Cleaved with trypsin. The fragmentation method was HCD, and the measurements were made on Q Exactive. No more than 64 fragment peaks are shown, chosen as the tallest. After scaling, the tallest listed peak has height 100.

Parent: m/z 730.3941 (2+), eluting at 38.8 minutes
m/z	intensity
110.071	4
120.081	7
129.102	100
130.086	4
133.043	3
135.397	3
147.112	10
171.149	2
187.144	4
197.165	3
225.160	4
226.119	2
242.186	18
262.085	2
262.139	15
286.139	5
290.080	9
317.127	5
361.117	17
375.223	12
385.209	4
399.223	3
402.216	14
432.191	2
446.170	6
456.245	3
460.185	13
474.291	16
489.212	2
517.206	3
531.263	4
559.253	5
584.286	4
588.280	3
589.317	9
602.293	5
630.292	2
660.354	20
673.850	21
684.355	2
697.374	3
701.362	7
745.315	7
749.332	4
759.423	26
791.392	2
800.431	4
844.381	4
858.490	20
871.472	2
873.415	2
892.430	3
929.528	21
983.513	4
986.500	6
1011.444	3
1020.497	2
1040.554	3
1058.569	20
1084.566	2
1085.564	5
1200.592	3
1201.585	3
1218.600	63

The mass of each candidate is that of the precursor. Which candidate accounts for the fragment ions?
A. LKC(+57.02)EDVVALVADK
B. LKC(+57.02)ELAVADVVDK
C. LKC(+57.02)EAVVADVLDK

Select C (LKC(+57.02)EAVVADVLDK).

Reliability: 0.99
Identified fragments: {"129.102": "y1-H2O", "130.086": "y1-NH3", "133.043": "C(cam) immonium", "147.112": "y1", "225.160": "b2-NH3", "242.186": "b2", "262.085": "int(C(+57.02)E-CO)", "262.139": "y2", "286.139": "int(VAD)", "290.080": "int(C(+57.02)E)", "361.117": "int(C(+57.02)EA)", "375.223": "y3", "385.209": "int(VVAD)", "399.223": "int(EAVV)", "402.216": "b3", "460.185": "int(C(+57.02)EAV)", "474.291": "y4", "489.212": "int(KC(+57.02)EA)", "531.263": "b4", "584.286": "b5-H2O", "589.317": "y5", "602.293": "b5", "660.354": "y6", "673.850": "y12^2+", "701.362": "b6", "759.423": "y7", "800.431": "b7", "858.490": "y8", "871.472": "b8", "929.528": "y9", "986.500": "b9", "1040.554": "y10-H2O", "1058.569": "y10", "1085.564": "b10", "1200.592": "y11-H2O", "1201.585": "y11-NH3", "1218.600": "y11"}